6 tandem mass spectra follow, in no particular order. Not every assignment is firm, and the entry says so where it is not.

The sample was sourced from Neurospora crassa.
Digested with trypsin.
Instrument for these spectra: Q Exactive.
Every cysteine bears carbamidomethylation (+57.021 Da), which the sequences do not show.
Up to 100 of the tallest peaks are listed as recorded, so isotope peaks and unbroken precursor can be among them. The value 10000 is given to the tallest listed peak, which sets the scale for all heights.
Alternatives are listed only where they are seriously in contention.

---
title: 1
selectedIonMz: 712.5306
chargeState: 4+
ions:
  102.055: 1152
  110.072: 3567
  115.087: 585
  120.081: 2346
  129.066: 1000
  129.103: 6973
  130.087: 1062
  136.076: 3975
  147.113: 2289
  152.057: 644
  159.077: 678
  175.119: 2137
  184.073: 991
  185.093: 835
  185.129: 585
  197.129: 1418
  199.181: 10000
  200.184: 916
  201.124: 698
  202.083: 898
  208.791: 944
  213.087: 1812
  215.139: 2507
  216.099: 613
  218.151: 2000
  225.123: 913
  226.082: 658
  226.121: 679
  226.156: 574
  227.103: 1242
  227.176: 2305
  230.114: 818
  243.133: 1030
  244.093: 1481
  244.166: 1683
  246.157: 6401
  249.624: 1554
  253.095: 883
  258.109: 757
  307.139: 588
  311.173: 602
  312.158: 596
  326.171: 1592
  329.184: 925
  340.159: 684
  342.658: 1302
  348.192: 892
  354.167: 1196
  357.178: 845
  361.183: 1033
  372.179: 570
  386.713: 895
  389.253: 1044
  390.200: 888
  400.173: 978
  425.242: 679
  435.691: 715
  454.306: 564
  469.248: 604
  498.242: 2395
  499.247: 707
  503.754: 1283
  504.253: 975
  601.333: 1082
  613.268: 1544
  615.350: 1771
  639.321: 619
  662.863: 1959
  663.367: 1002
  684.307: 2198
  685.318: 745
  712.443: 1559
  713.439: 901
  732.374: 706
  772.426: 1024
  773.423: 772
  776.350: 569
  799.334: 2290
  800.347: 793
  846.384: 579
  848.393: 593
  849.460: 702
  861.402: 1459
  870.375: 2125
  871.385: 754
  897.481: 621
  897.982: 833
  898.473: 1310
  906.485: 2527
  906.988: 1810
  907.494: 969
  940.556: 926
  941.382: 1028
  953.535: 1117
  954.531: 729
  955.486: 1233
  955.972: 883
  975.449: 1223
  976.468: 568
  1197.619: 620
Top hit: S[Phospho]SSFHRPRS[Phospho]PSMDDSAAADADHDAR with an M+1 precursor (25%); alternatively SS[Phospho]SFHRPRS[Phospho]PSMDDSAAADADHDAR with an M+1 precursor (15%); alternatively SSSFHRPRS[Phospho]PS[Phospho]MDDSAAADADHDAR with an M+1 precursor (10%); alternatively SSS[Phospho]FHRPRS[Phospho]PSMDDSAAADADHDAR with an M+1 precursor (10%)
Positional isomers that this scan does not fully resolve.
Assigned peaks, assuming the first: 246.157 [y2], 110.072 [imm(H)], 498.242 [y4], 120.081 [imm(F)], 799.334 [y7], 684.307 [y6], 175.119 [y1], 870.375 [y8], 249.624 [y4 2+], 613.268 [y5], 244.093 [b3-H3PO4], 342.658 [y6 2+], 361.183 [y3], 400.173 [y7 2+], 230.114 [internal-SAA], 258.109 [internal-AAD], 871.385 [y8 13C], 435.691 [y8 2+], 499.247 [y4 13C], 469.248 [b8-H3PO4 2+], 307.139 [y5 2+]

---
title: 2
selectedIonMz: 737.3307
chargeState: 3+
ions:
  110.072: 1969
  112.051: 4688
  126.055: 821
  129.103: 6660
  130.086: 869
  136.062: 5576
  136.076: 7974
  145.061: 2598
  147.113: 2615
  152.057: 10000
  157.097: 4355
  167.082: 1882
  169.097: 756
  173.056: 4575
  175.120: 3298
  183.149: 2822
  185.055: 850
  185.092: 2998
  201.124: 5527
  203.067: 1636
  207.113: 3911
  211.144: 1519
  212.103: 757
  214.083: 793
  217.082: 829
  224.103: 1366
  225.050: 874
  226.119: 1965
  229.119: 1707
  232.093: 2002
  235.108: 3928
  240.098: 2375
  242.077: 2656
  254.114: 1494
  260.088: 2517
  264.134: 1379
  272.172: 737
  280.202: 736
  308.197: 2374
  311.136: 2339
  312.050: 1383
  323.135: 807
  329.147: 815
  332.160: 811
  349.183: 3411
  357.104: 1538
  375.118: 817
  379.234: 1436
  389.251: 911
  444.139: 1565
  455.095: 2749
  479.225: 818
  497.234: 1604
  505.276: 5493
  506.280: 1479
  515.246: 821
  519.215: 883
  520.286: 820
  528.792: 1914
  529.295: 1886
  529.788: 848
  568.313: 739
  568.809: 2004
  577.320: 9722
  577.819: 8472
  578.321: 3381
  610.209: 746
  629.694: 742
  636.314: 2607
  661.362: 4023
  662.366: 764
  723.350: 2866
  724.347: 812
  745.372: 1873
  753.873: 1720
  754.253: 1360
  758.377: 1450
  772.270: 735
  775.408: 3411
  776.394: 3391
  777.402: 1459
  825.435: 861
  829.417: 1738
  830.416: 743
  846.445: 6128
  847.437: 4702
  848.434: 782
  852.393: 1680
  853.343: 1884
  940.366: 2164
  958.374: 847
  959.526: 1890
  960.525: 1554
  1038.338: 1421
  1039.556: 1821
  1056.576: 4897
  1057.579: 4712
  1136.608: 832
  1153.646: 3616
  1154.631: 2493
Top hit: DGSDSPSGSVS[Phospho]PPIANGTNNKK with an M+1 precursor (50%); alternatively DGSDSPSGS[Phospho]VSPPIANGTNNKK with an M+1 precursor (40%); alternatively DGSDSPS[Phospho]GSVSPPIANGTNNKK with an M+1 precursor (5%)
Positional isomers that this scan does not fully resolve.
Assigned peaks, assuming the first: 577.320 [y11 2+], 577.819 [y11 2+ 13C], 129.103 [y1-H2O], 846.445 [y8], 1056.576 [y10], 1057.579 [y10 13C], 173.056 [b2], 661.362 [y6], 1153.646 [y11], 775.408 [y7], 578.321 [y11 2+ 13C2], 242.077 [b3-H2O], 147.113 [y1], 145.061 [a2], 260.088 [b3], 308.197 [internal-PPI], 568.809 [y11-NH3 2+], 232.093 [a3], 528.792 [y10 2+], 959.526 [y9], 529.295 [y10 2+ 13C], 1039.556 [y10-NH3], 829.417 [y8-NH3], 753.873 [y14 2+], 444.139 [b5-H2O], 960.525 [y9 13C], 357.104 [b4-H2O], 758.377 [y7-NH3], 379.234 [internal-PPIA], 1038.338 [b11-H2O], 389.251 [y3], 130.086 [y1-NH3], 825.435 [y17-H3PO4 2+], 958.374 [b11-H3PO4], 1136.608 [y11-NH3], 520.286 [y10-NH3 2+], 375.118 [b4], 329.147 [internal-SPSG], 662.366 [y6 13C], 830.416 [y8-NH3 13C], 568.313 [y11-H2O 2+], 772.270 [b9-H2O]

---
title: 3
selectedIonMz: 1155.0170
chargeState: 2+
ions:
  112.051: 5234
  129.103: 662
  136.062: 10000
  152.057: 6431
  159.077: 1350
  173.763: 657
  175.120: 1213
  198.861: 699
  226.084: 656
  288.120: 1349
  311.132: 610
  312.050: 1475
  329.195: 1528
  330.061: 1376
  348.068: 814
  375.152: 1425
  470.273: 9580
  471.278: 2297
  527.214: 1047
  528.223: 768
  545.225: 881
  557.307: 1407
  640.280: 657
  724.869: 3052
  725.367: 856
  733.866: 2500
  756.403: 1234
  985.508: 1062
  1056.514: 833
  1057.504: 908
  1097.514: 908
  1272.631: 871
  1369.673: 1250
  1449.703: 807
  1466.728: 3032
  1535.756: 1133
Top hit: SAESSTIS[Phospho]PPASEASAAQSPPTR (90%); alternatively SAESST[Phospho]ISPPASEASAAQSPPTR (5%)
Positional isomers that this scan does not fully resolve.
Monoisotopic mass: 2308.0220 Da
Assigned peaks, assuming the first: 470.273 [y4], 724.869 [y15-H2O 2+], 1466.728 [y15], 733.866 [y15 2+], 471.278 [y4 13C], 375.152 [b4], 557.307 [y5], 159.077 [b2], 288.120 [b3], 1369.673 [y14], 756.403 [y7], 175.120 [y1], 1535.756 [y16-H3PO4], 985.508 [y10], 1097.514 [b12-H3PO4], 545.225 [b6-H2O], 1272.631 [y13], 725.367 [y15-H2O 2+ 13C], 1449.703 [y15-NH3]

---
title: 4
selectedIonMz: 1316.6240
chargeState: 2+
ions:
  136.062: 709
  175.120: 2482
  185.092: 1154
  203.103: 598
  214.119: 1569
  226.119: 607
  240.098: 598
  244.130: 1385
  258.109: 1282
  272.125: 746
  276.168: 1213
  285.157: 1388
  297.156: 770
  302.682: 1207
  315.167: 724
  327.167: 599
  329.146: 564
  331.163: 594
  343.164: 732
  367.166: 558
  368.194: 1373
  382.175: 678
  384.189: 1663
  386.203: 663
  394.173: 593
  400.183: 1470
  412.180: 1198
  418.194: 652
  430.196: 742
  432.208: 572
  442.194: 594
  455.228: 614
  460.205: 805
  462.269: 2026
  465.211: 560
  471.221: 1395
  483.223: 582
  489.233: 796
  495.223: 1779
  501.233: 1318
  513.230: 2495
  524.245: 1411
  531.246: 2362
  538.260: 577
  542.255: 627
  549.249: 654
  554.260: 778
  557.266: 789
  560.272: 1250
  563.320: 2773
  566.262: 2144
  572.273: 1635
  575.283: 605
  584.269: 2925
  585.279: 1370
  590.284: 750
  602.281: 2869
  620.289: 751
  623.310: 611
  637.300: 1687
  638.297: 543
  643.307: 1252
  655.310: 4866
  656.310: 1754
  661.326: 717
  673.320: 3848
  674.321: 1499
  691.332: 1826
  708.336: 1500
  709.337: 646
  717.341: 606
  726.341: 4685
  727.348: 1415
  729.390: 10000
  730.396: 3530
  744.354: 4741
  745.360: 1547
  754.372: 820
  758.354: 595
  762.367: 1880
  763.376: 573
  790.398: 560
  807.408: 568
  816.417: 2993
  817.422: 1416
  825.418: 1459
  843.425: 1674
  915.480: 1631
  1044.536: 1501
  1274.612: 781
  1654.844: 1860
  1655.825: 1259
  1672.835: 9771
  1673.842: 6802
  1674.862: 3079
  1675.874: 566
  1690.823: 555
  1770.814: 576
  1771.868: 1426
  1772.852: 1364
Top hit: TTSSTAAAAVPSTITEEVSPS[Phospho]TSVTR with an M+1 precursor (85%); alternatively TTSSTAAAAVPSTITEEVS[Phospho]PSTSVTR with an M+1 precursor (10%)
Positional isomers that this scan does not fully resolve.
Monoisotopic mass: 2630.2324 Da
Assigned peaks, assuming the first: 729.390 [y7-H3PO4], 1672.835 [y16-H3PO4], 1673.842 [y16-H3PO4 13C], 744.354 [b9-H2O], 673.320 [b8-H2O], 730.396 [y7-H3PO4 13C], 816.417 [y8-H3PO4], 602.281 [b7-H2O], 563.320 [y5], 175.120 [y1], 531.246 [b6-H2O], 462.269 [y4], 762.367 [b9], 691.332 [b8], 843.425 [b10-H2O], 915.480 [y9-H3PO4], 214.119 [internal-AAA], 745.360 [b9-H2O 13C], 1044.536 [y10-H3PO4], 674.321 [b8-H2O 13C], 817.422 [y8-H3PO4 13C], 285.157 [internal-AAAA], 244.130 [internal-TAA], 276.168 [y2], 185.092 [b2-H2O], 460.205 [b5-H2O], 1274.612 [y12-H3PO4], 620.289 [b7], 272.125 [b3-H2O], 315.167 [internal-TAAA], 549.249 [b6], 226.119 [internal-TAA-H2O], 203.103 [b2], 331.163 [internal-STAA], 1770.814 [y16], 763.376 [b9 13C]

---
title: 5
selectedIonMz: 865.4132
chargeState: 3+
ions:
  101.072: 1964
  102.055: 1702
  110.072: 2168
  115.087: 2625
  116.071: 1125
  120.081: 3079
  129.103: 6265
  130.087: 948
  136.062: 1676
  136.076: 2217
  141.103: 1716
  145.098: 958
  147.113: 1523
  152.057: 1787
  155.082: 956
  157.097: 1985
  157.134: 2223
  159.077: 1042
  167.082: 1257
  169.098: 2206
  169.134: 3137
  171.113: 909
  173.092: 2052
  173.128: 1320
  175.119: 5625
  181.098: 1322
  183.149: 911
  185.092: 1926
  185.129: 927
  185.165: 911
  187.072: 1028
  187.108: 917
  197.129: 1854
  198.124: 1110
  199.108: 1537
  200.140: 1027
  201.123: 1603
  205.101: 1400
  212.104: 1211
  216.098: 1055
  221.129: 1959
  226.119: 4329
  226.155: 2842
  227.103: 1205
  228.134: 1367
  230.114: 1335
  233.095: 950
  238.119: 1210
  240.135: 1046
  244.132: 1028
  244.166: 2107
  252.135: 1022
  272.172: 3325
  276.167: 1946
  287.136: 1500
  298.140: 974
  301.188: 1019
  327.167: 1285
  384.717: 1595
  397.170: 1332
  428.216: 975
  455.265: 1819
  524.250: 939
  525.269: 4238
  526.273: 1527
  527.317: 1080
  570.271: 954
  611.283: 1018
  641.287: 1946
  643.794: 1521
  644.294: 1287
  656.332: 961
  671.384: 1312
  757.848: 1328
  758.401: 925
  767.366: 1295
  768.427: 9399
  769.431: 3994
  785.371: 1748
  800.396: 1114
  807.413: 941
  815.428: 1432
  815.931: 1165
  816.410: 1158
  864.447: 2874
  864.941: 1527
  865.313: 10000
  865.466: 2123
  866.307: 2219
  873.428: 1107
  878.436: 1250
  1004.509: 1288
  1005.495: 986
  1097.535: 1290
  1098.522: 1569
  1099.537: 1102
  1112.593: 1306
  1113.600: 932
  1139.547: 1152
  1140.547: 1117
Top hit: DKAGS[Phospho]AEPASANTSISSAVPPSDKPK with an M+2 precursor (45%); alternatively DKAGSAEPASANTS[Phospho]ISSAVPPSDKPK with an M+2 precursor (15%); alternatively DKAGSAEPAS[Phospho]ANTSISSAVPPSDKPK with an M+2 precursor (10%); alternatively DKAGSAEPASANT[Phospho]SISSAVPPSDKPK with an M+2 precursor (10%)
Positional isomers that this scan does not fully resolve.
Assigned peaks, assuming the first: 768.427 [y7], 129.103 [y1-H2O], 226.119 [b2-H2O], 769.431 [y7 13C], 226.155 [y2-H2O], 244.166 [y2], 641.287 [b7-H3PO4], 102.055 [imm(E)], 384.717 [y7 2+], 147.113 [y1], 671.384 [y6], 1112.593 [y11], 227.103 [b2-NH3], 1139.547 [y23 2+], 244.132 [b2], 298.140 [b3-NH3], 130.087 [y1-NH3], 1113.600 [y11 13C]

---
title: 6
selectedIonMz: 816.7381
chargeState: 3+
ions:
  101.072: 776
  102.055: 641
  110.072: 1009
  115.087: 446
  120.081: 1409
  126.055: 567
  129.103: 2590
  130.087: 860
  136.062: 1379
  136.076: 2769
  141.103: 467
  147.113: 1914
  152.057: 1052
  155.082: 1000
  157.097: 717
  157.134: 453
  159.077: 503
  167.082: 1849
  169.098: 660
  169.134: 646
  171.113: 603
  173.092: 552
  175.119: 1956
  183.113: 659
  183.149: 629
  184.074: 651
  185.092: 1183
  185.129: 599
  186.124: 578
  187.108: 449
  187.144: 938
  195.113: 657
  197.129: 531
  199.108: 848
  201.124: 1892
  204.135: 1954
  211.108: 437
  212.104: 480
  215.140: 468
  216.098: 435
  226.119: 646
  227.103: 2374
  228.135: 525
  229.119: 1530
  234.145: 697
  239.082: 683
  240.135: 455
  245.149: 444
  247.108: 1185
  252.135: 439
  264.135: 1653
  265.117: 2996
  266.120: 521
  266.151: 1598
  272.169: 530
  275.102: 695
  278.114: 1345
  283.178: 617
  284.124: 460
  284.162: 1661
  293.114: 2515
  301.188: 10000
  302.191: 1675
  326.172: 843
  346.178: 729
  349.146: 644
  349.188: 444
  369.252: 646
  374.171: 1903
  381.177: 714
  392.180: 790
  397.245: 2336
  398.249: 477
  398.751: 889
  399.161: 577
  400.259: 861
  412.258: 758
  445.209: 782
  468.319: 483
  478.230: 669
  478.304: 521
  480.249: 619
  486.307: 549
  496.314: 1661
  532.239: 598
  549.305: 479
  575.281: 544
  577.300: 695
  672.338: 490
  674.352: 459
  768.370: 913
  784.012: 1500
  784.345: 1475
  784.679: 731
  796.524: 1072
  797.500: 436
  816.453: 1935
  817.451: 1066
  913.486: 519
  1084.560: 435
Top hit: EYVASYS[Phospho]PPPPGPEVPSVLVPGK with an M+2 precursor (65%); alternatively EYVAS[Phospho]YSPPPPGPEVPSVLVPGK with an M+2 precursor (10%); alternatively EYVASY[Phospho]SPPPPGPEVPSVLVPGK with an M+2 precursor (10%)
Positional isomers that this scan does not fully resolve.
Assigned peaks, assuming the first: 301.188 [y3], 265.117 [a2], 136.076 [imm(Y)], 129.103 [y1-H2O], 293.114 [b2], 397.245 [internal-PSVL], 204.135 [y2], 147.113 [y1], 374.171 [b3-H2O], 302.191 [y3 13C], 284.162 [y3-NH3], 496.314 [y5-NH3], 398.751 [y8 2+], 400.259 [y4], 130.087 [y1-NH3], 326.172 [internal-PEV], 392.180 [b3], 445.209 [b4-H2O], 381.177 [internal-PGPE], 275.102 [b2-H2O], 577.300 [internal-PPGPEV], 478.230 [internal-PPGPE], 102.055 [a1], 480.249 [internal-PGPEV], 283.178 [y3-H2O], 532.239 [b5-H2O], 186.124 [y2-H2O], 575.281 [internal-PPPGPE], 266.120 [a2 13C], 398.249 [internal-PSVL 13C], 284.124 [internal-GPE], 187.108 [y2-NH3], 349.188 [internal-PPPG], 252.135 [internal-PPG]